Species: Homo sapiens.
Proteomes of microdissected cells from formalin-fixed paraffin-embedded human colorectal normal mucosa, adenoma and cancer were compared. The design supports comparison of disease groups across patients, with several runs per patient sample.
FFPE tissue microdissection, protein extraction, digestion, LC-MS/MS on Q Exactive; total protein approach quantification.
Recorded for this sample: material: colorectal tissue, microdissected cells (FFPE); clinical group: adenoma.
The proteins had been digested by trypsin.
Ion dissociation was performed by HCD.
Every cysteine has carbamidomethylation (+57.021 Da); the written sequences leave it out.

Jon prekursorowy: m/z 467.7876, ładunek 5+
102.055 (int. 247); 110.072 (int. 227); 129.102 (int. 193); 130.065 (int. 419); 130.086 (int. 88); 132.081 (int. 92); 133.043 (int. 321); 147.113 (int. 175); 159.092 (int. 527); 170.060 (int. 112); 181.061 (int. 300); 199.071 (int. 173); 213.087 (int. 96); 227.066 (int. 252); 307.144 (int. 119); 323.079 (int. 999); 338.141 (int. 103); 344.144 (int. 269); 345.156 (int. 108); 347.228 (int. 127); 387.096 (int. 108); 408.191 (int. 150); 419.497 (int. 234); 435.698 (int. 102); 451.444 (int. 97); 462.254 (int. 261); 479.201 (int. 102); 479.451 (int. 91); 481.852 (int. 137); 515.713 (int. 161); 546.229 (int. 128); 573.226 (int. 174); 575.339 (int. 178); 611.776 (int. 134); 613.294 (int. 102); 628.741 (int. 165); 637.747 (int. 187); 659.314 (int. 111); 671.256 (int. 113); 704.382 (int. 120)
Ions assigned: 102.055 (a1), 110.072 (immonium H), 129.102 (y1-H2O), 130.086 (y1-NH3), 133.043 (immonium C(cam)), 147.113 (y1), 159.092 (immonium W), 227.066 (b2-H2O), 307.144 (y2), 344.144 (y8+++), 387.096 (b3-H2O), 408.191 (y3), 435.698 (y7++), 515.713 (y8++), 573.226 (y9++), 628.741 (y10-H2O++), 637.747 (y10++), 671.256 (b5-H2O)
Candidate: EDCQRWWEDCHTSHTCK (0.90)
Modified residues: only the fixed ones
Theoretical neutral mass: 2333.9001 Da
Mass error: +0.7 ppm
Explained intensity: 46%
Protein match: Folate receptor beta (FOLR2, P14207)
Measured neutral mass: 2333.902 Da
Stretches of unproven order: E1-W7, H11-H14